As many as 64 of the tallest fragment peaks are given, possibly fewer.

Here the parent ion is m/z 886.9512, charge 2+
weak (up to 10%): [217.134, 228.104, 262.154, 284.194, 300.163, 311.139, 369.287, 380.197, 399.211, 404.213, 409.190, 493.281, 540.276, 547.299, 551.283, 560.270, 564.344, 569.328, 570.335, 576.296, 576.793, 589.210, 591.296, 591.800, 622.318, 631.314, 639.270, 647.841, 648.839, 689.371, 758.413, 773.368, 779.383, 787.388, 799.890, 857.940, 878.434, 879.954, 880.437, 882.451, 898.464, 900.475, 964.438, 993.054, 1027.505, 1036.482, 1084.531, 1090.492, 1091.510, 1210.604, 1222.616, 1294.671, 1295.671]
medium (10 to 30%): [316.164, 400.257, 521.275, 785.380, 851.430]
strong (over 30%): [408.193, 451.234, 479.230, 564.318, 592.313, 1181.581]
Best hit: APFYIPGEIYAFGEAK
How sure: 99%
Molecular formula: C87H121N17O23 | Error: +3.2 ppm | Matched intensity: 78% | Bonds covered: 11 of 15 | Order taken from the database: P2-F3, G13-K16
Fragment assignments: 1181.581 y11; 592.313 b5; 479.230 b4; 564.318 a5; 451.234 a4; 408.193 int. PFY; 521.275 int. PFYI; 316.164 b3; 785.380 y7; 851.430 y15^2; 551.283 y5; 311.139 int. FY; 622.318 y6; 1295.671 y12 iso1; 689.371 b6; 1294.671 y12; 1084.531 y10; 898.464 y8; 404.213 y4; 591.296 y11^2; 1222.616 b11; 1027.505 y9; 560.270 int. PGEIY; 878.434 prec-NH3^2; 647.841 y12^2

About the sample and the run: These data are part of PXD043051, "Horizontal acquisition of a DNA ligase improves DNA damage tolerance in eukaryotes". The sample derives from Adineta vaga. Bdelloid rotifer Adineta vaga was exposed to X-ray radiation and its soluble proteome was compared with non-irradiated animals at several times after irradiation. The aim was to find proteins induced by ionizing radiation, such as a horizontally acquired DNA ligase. Sample conditions: material: whole animal soluble protein extract. The enzyme used for digestion was trypsin. The data come from timsTOF Pro.